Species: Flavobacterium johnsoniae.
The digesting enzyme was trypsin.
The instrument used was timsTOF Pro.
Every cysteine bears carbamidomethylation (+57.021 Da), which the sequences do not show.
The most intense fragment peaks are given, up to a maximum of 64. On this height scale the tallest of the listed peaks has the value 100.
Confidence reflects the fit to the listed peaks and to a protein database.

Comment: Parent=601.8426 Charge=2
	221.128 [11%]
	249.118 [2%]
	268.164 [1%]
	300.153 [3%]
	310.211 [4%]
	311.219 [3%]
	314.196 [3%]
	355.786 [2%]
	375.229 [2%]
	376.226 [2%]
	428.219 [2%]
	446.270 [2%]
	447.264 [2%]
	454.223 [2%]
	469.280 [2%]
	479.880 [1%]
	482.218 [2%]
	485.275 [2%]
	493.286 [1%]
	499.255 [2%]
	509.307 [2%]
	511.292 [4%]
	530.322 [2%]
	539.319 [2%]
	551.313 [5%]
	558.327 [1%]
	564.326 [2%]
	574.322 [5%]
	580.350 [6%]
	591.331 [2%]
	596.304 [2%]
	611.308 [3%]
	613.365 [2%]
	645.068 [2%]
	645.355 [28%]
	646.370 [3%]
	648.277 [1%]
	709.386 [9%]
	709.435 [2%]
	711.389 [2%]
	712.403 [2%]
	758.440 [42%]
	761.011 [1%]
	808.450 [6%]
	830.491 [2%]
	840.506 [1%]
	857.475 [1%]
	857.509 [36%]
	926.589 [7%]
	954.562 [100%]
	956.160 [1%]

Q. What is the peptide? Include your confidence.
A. TFPVIAQAEVK (prob. 99%)

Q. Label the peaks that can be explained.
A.
221.128 a2
300.153 int. AEV
310.211 int. PVI
375.229 y3
509.307 int. PVIAQ
551.313 y10++
558.327 b5
574.322 y5
645.355 y6
758.440 y7
857.509 y8
954.562 y9

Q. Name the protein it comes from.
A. Quinol:cytochrome c oxidoreductase quinone-binding subunit 1 (SAMN05444388_101279, A0A1M6RBZ0), residues 434 to 444; it is shared, with other genes numbering 1.